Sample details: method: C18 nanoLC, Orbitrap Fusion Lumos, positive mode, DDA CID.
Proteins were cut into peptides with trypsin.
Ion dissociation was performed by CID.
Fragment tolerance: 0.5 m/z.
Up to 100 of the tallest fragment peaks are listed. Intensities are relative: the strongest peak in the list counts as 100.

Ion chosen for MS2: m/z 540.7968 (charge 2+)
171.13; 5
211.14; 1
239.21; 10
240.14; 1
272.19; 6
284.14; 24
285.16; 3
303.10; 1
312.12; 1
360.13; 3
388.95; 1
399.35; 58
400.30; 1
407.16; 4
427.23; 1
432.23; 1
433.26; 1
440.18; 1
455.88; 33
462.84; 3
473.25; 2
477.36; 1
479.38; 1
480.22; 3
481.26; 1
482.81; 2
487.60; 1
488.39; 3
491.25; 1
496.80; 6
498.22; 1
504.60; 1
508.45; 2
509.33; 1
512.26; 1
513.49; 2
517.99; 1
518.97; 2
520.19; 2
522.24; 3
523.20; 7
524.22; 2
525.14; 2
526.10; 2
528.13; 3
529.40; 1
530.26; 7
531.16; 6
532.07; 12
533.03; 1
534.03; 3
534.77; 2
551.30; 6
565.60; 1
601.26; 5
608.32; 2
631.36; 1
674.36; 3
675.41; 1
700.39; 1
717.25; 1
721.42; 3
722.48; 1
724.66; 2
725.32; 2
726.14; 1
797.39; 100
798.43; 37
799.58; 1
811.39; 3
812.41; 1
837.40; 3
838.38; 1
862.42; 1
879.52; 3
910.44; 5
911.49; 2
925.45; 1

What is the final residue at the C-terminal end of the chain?
Histidine, H.

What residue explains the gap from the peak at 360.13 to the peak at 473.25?
Delta = 113.12; match: leucine or isoleucine (L/I) (residue mass 113.08).

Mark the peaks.
| m/z | ion |
|---|---|
| 797.39 | y8 |
| 399.35 | y8++ |
| 798.43 | y8 isotope |
| 455.88 | y9++ |
| 284.14 | b3 |
| 532.07 | precursor-H2O++ |
| 530.26 | y5 |
| 551.30 | b6 |
| 601.26 | y6 |
| 910.44 | y9 |
| 171.13 | b2 |
| 721.42 | b8 |
| 360.13 | y3 |
| 480.22 | b5 |
| 911.49 | y9 isotope |
| 473.25 | y4 |
| 722.48 | b8 isotope |

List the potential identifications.
  AVIPVAGLGM(ox)H, 99%